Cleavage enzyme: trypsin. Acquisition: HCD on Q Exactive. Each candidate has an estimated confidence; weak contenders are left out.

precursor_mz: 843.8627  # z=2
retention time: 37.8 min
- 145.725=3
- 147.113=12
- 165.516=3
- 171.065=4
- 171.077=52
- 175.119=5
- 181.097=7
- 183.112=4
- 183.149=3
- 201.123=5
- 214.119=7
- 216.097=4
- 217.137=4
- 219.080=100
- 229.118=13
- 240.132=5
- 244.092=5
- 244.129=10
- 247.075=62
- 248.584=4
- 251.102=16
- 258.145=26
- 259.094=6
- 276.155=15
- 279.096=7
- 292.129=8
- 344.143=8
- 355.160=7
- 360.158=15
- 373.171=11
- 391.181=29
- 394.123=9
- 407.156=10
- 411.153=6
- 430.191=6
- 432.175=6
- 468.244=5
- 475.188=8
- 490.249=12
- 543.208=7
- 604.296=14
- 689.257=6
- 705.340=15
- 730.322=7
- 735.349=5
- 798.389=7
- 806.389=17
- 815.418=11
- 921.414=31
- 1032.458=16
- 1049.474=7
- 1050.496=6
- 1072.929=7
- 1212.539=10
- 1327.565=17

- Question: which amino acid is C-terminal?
  Lysine, i.e. K.

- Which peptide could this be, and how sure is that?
  DMIDYQDTTNVDEK
Chance of being right: 0.99
Runners-up: none close

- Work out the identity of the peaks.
  y1: 147.113
int ID-CO: 201.123
int NV: 214.119
int TN: 216.097
a2: 219.080
int ID: 229.118
int QD: 244.092
b2: 247.075
int DY-CO: 251.102
y2-H2O: 258.145
y2: 276.155
int DY: 279.096
int YQ: 292.129
int VDE: 344.143
b3: 360.158
y3-H2O: 373.171
y3: 391.181
int DYQ: 407.156
int TNVD: 430.191
int DTTN: 432.175
b4: 475.188
y4: 490.249
y5: 604.296
y6: 705.340
y7: 806.389
y8: 921.414
y9: 1049.474
y10: 1212.539
y11: 1327.565